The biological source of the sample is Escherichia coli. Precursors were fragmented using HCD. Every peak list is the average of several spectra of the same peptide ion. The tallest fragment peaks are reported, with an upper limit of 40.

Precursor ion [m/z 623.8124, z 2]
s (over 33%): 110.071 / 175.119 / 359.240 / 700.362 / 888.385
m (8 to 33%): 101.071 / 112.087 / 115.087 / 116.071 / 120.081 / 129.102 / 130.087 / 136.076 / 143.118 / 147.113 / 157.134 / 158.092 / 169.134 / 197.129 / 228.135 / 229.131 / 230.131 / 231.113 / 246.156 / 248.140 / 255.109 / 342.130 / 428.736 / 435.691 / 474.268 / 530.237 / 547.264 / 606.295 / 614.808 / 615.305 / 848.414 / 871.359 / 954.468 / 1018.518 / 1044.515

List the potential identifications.
QFDRPEDLAR
Reliability: 99%

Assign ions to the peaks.
a1 at 101.07, immonium R-NH3 at 112.09, immonium F at 120.08, y1-NH3 at 158.09, y1 at 175.12, y2-NH3 at 229.13, y2 at 246.16, a2 at 248.14, internal PED at 342.13, y3 at 359.24, y7++ at 428.74, b7-H2O++ at 435.69, y4 at 474.27, b4-NH3 at 530.24, b4 at 547.26, precursor-H2O++ at 614.81, precursor-NH3++ at 615.31, y6 at 700.36, b7-NH3 at 871.36, b7 at 888.39, y8-NH3 at 954.47

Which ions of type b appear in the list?
b4 and b7.